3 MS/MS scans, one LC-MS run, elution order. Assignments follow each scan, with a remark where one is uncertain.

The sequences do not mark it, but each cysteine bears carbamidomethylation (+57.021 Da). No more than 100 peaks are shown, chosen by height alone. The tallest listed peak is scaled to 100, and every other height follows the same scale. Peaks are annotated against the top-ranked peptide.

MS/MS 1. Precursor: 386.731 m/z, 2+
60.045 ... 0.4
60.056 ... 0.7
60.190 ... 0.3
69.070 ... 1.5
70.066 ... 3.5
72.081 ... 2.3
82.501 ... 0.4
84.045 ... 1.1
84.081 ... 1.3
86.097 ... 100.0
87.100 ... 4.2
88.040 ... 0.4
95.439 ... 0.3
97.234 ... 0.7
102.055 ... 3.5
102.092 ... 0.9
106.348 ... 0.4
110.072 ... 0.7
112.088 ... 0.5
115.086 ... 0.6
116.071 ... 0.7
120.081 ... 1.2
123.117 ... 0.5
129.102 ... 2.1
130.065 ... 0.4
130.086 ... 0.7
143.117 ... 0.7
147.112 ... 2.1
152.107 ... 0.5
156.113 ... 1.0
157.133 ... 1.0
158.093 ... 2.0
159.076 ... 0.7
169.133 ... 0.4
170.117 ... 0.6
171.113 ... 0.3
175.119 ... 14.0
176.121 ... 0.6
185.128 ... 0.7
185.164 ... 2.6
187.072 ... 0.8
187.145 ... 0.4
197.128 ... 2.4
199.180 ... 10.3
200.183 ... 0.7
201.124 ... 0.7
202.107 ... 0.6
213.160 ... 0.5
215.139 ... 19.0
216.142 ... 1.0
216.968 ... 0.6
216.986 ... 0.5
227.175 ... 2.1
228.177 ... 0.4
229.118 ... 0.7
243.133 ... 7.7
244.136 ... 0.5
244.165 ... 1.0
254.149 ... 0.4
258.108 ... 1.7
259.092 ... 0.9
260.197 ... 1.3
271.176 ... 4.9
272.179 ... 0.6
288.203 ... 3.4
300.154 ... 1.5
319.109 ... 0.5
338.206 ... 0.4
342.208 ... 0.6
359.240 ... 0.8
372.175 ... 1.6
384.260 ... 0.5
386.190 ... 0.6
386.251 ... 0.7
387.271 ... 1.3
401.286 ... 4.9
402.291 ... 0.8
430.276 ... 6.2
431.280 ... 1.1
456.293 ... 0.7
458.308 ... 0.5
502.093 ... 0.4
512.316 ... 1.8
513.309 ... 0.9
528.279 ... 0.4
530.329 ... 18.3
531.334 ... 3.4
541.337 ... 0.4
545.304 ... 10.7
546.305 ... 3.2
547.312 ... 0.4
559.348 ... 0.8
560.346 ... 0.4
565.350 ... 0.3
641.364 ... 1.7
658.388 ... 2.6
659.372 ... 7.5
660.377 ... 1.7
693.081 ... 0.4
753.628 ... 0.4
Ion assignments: 86.097 = imm L/I, 215.139 = a2, 530.329 = y5, 243.133 = b2, 659.372 = y6, 87.100 = imm L/I isotope, 102.055 = imm E, 531.334 = y5 isotope, 185.164 = internal-IV-CO, 72.081 = imm V, 129.102 = y1-H2O, 147.112 = y1, 641.364 = y6-H2O, 660.377 = y6 isotope, 300.154 = b3, 84.081 = imm K-NH3, 84.045 = imm E-H2O, 216.142 = a2 isotope, 187.072 = internal-EG, 130.086 = y1-NH3, 143.117 = internal-GI-CO, 159.076 = internal-EG-CO, 244.136 = b2 isotope, 213.160 = internal-IV, 171.113 = internal-GI
Likeliest peptide: LEGIVNK (0.60) / IENGVLK (0.05) / LEQLAAK (0.05) / LEAAQIK (0.05)
Different peptides fit this precursor.

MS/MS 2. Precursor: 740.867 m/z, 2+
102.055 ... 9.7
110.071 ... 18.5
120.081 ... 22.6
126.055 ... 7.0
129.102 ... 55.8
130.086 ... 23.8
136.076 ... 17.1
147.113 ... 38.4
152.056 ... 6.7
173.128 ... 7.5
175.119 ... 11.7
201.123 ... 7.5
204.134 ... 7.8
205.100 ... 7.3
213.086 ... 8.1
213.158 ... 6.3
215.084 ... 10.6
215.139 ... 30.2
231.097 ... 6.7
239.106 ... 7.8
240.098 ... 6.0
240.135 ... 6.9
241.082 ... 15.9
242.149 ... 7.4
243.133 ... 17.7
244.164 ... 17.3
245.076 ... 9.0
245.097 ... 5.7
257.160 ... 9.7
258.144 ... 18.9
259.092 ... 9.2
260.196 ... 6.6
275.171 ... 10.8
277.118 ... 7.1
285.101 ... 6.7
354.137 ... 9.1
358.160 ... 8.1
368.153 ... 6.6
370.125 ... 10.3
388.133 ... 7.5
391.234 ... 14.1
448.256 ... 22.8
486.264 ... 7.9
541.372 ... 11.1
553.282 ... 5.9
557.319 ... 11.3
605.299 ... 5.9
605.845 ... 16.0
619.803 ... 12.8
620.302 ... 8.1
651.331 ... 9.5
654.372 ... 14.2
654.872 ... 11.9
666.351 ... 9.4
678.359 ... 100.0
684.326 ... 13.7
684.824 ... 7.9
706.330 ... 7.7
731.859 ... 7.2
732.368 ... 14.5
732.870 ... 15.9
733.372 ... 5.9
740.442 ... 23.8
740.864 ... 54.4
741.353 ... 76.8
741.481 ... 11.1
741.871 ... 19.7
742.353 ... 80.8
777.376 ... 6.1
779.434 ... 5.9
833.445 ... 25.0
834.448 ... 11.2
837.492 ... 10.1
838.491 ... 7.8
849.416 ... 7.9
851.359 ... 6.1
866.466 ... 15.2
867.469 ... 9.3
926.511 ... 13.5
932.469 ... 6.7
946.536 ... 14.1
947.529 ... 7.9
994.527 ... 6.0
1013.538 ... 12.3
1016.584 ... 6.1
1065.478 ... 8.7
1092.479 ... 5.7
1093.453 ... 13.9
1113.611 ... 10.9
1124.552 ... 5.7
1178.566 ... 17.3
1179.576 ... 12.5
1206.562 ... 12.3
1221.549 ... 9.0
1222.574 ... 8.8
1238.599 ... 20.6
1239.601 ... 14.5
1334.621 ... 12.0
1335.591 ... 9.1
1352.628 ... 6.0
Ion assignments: 129.102 = y1-H2O, 740.864 = p^2+, 147.113 = y1, 833.445 = y7, 130.086 = y1-NH3, 120.081 = imm F, 241.082 = b2-H2O, 946.536 = y8, 1334.621 = b11, 834.448 = y7 isotope, 370.125 = b3-H2O, 102.055 = a1, 259.092 = b2, 388.133 = b3, 731.859 = p-H2O^2+, 231.097 = a2
Likeliest peptide: EEEFLTNDLSRK (0.35) / KEEAMRWFQQK (0.20)
Different peptides fit this precursor.

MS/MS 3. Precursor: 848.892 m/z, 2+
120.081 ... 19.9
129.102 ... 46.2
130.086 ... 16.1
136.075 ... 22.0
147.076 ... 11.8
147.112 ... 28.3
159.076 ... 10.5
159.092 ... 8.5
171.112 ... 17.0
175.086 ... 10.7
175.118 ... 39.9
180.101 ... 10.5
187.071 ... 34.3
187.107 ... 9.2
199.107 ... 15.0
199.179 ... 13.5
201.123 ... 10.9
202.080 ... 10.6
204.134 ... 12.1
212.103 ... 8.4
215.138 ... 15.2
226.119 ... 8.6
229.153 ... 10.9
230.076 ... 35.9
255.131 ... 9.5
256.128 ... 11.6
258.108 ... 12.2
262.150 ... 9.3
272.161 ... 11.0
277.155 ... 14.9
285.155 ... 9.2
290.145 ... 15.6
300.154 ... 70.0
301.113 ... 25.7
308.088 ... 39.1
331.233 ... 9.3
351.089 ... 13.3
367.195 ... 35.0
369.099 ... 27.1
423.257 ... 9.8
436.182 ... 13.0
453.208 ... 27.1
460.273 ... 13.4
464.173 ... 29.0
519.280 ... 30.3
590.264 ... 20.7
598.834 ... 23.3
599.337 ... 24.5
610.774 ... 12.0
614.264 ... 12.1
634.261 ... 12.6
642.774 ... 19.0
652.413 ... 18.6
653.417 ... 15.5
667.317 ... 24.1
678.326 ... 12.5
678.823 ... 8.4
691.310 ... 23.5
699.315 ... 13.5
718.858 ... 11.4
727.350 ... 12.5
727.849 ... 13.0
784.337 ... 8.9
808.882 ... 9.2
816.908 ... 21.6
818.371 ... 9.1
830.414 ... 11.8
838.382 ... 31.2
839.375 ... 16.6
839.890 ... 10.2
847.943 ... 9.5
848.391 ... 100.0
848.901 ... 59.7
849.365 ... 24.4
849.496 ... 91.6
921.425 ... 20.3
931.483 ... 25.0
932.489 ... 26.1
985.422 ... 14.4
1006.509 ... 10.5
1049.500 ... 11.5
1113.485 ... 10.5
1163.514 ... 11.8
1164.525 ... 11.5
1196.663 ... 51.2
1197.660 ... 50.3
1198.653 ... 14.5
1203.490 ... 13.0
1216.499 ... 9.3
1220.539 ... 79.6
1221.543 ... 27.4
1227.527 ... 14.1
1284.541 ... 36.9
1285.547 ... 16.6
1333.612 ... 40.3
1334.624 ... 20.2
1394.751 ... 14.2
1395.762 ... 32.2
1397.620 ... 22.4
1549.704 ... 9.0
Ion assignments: 300.154 = b3, 129.102 = y1-H2O, 1284.541 = y11, 187.071 = b2, 147.112 = y1, 1397.620 = y12, 120.081 = imm F, 642.774 = y11^2+, 1285.547 = y11 isotope, 130.086 = y1-NH3, 277.155 = y2-NH3, 1227.527 = y10, 699.315 = y12^2+, 634.261 = y11-NH3^2+, 614.264 = y10^2+, 272.161 = a3, 159.076 = a2, 839.890 = p-H2O^2+, 1549.704 = y14-H2O
Likeliest peptide: EGLLGDEESSDDRFK (0.35)

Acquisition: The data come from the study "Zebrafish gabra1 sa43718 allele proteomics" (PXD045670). Sample source (organism): Danio rerio. Protein digestion was performed with trypsin. Mass spectrometer used: Q Exactive.